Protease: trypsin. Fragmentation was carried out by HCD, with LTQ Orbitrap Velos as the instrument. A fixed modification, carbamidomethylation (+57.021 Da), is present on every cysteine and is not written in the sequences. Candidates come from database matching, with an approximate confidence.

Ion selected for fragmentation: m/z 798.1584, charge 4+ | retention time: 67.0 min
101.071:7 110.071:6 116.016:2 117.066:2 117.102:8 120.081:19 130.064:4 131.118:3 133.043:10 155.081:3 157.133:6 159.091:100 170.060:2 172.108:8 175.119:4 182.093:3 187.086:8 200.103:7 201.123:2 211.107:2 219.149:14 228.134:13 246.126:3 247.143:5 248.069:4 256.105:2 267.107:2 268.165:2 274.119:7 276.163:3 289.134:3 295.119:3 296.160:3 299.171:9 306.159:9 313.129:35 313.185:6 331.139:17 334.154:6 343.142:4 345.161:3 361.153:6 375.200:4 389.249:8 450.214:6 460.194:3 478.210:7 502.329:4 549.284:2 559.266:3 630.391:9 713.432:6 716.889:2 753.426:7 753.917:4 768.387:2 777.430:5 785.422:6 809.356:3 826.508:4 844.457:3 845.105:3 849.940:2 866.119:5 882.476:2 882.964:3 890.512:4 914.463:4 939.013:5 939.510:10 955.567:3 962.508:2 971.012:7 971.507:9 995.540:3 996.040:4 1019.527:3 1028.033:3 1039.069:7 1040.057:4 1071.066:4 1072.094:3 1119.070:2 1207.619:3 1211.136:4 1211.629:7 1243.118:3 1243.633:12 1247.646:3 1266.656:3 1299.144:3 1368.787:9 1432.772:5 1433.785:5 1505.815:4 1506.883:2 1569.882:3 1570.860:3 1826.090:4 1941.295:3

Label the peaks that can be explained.
  175.119 y1
  276.163 y2
  389.249 y3
  502.329 y4
  630.391 y5
  777.430 y6
  890.512 y7
  1247.646 y10
  1432.772 y12
  716.889 y12(2+)
  785.422 y13(2+)
  849.940 y14(2+)
  914.463 y15(2+)
  971.012 y16(2+)
  1071.066 y18(2+)
  1207.619 y20(2+)
  331.139 b3
  478.210 b4
  713.432 y6-CH4SO
  826.508 y7-CH4SO
  1368.787 y12-CH4SO
  753.426 y13-CH4SO(2+)
  939.013 y16-CH4SO(2+)
  962.508 y16-NH3(2+)
  1039.069 y18-CH4SO(2+)
  313.129 b3-H2O
  460.194 b4-H2O
  559.266 b5-H2O
  117.066 a2
  450.214 a4
  172.108 internal-QA-CO
  200.103 internal-QA
  201.123 internal-SI
  219.149 internal-FV-CO
  228.134 internal-VQ
  247.143 internal-FV
  248.069 internal-CS
  256.105 internal-SW-H2O
  267.107 internal-EH
  274.119 internal-SW
  299.171 internal-VQA
  306.159 internal-WF-CO
  313.185 internal-QAL
  334.154 internal-WF
  343.142 internal-LCS-H2O
  361.153 internal-LCS
  375.200 internal-FVQ
  101.071 imm Q
  110.071 imm H
  120.081 imm F
  133.043 imm C(cam)
  159.091 imm W
  939.510 y16-CH4SO(2+) isotope
  971.507 y16(2+) isotope
  1433.785 y12 isotope

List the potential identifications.
GSWFVQALCSILEEHGKDLEIM(+15.99)QILTR, 99%

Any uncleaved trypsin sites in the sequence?
1 missed, following K17.

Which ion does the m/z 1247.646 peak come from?
Peak at m/z 1247.646, assigned y10: the last 10 residues (DLEIMQILTR), charge 1+.

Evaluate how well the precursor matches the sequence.
The error is +1.5 ppm, given a calculated m/z of 798.1572.

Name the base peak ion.
You are looking at imm W at m/z 159.091, which corresponds to the immonium ion of tryptophan.